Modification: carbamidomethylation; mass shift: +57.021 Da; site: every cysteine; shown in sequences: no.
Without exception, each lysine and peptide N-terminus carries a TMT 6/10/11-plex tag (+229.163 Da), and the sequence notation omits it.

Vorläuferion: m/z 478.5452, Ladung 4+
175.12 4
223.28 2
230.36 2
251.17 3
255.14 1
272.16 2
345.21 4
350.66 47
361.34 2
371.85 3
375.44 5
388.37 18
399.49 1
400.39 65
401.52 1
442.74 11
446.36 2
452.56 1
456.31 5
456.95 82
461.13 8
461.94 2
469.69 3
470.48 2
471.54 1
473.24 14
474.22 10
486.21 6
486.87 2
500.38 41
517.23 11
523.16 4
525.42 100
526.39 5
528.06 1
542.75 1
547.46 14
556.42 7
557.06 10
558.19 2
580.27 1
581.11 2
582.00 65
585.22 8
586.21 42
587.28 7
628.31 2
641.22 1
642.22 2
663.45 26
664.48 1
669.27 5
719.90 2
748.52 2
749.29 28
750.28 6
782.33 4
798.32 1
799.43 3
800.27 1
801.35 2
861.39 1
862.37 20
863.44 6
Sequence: DQLYLHIGLKPR 99%
PTMs: only the fixed ones
Chemical formula: C83[13C]8H149N21[15N]2O21
Calculated monoisotopic mass: 1910.1507 Da
Precursor mass error: +0.5 ppm
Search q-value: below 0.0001
Observed mass: 1910.152 Da
Assigned peaks: y7++ 525.42; y6++ 456.95; y8++ 582.00; y5++ 400.39; y7+++ 350.66; b3 586.21; b6++ 500.38; b4 749.29; y9++ 663.45; b5 862.37; y8+++ 388.37; b2 473.24; b10+++ 547.46; y9+++ 442.74; b7++ 557.06; b8++ 585.22; b3 13C 587.28; b5 13C 863.44; b4 13C 750.28; b1 345.21; y5-NH3 782.33; y1 175.12; y4++ 371.85; y5 799.43; y5 13C 800.27

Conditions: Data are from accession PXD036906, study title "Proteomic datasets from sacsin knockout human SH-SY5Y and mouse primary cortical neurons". The sample material stems from Mus musculus. Proteins were subjected to digestion with trypsin. Ion dissociation was performed by CID. The fragment scans are low resolution (about ±0.5 m/z).